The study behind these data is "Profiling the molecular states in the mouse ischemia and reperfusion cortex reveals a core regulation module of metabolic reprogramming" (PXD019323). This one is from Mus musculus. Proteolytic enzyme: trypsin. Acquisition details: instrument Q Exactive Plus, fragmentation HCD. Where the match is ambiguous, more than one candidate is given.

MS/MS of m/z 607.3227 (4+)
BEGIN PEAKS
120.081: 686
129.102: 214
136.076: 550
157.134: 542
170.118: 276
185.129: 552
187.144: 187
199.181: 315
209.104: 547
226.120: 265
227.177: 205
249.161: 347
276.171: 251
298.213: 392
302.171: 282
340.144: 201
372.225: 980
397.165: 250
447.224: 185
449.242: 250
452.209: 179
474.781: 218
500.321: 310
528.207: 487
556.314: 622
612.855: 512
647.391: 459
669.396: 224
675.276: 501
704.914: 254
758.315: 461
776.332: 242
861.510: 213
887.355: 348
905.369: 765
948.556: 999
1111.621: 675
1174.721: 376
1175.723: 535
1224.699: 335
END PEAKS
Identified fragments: 372.225 (y3 +PQK), 500.321 (y4 +K), 647.391 (y5 +F), 948.556 (y7 +SK(hib)), 474.781 (y7 2+), 1111.621 (y8 +Y), 556.314 (y8 2+), 1224.699 (y9 +L), 612.855 (y9 2+), 669.396 (y10 2+ +I), 704.914 (y11 2+ +A), 209.104 (b2 +AH), 340.144 (b3 +M), 397.165 (b4 +G), 528.207 (b5 +M), 675.276 (b6 +F), 776.332 (b7 +T), 905.369 (b8 +E), 129.102 (y1-H2O), 758.315 (b7-H2O), 887.355 (b8-H2O), 157.134 (LA-CO internal), 185.129 (LA internal), 199.181 (IL-CO internal), 226.120 (PQ internal), 227.177 (IL internal), 276.171 (FK internal), 298.213 (LAI internal), 302.171 (SK(hib) internal), 449.242 (SK(hib)F internal), 120.081 (F immonium), 136.076 (Y immonium)
Interpretation: AHMGMFTELAILYSK(hib)FKPQK, probable, 90%
PTMs: hydroxyisobutyrylation on K15 | Chemical formula: C113H176N26O29S2 | Precursor error: +3.3 ppm | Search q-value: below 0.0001 | Measured neutral mass: 2425.262 Da